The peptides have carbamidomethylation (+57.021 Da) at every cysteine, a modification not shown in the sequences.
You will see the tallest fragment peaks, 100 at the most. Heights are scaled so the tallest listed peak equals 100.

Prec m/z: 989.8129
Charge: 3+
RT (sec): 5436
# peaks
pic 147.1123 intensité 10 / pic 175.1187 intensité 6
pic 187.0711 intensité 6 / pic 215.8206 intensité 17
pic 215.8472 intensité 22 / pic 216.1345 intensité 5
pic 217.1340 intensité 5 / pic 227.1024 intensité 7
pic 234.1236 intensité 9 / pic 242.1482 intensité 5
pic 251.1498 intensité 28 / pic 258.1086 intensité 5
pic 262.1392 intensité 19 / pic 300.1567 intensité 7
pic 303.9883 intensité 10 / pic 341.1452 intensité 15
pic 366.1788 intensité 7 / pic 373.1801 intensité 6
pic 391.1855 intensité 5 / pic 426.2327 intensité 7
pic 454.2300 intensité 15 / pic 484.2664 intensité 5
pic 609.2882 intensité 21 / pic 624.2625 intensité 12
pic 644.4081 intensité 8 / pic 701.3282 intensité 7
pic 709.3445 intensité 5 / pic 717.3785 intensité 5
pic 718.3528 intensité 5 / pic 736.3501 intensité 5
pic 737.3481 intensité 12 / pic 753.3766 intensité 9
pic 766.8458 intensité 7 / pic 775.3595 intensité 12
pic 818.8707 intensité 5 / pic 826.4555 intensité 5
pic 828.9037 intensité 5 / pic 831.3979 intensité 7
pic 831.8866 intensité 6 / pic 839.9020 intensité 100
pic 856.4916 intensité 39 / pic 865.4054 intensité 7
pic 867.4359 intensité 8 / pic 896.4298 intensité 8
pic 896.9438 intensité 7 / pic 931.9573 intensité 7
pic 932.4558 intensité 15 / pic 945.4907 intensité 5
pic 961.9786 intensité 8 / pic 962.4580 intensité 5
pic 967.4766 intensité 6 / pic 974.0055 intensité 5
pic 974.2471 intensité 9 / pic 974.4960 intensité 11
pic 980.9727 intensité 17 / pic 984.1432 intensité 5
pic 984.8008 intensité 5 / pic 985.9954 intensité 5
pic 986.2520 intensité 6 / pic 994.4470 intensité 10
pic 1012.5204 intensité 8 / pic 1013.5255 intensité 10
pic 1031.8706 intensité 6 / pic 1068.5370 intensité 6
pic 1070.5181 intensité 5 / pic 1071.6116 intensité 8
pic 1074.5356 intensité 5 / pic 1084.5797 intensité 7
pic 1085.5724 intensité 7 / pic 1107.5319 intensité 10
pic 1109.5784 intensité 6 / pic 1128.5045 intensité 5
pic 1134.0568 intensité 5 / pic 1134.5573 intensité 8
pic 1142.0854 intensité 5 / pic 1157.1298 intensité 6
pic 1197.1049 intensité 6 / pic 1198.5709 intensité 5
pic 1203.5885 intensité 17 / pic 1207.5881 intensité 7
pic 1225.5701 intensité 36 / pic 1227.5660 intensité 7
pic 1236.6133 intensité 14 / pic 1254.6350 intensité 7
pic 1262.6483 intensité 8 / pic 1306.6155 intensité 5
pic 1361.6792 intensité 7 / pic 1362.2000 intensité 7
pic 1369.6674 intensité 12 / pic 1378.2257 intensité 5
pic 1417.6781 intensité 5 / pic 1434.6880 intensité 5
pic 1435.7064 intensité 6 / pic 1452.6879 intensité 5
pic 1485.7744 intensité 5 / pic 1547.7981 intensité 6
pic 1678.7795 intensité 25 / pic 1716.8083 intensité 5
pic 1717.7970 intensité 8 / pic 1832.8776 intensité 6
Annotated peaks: [(175.1187, "y1 +R"), (484.2664, "y4 +HAT"), (1012.5204, "y10"), (1254.6350, "y12 +NQ"), (1134.0568, "y22^2"), (1435.7064, "y27^2"), (373.1801, "b3 +PFQ"), (701.3282, "b6 +EAQ"), (234.1236, "y4-NH3^2"), (1236.6133, "y12-H2O"), (839.9020, "y17-NH3^2"), (217.1340, "a2"), (984.1432, "p-NH3^3"), (1013.5255, "y10 M+1"), (1134.5573, "y22^2 M+1")]
First choice: PFQEAQSELNQAAADLNQSAGDVVHATR [about even]
Observed mass: 2966.417 Da

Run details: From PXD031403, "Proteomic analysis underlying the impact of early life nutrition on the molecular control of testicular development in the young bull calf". organism=Bos taurus. The sample was digested using trypsin. Peptides were fragmented with HCD and the spectra were recorded on Q Exactive.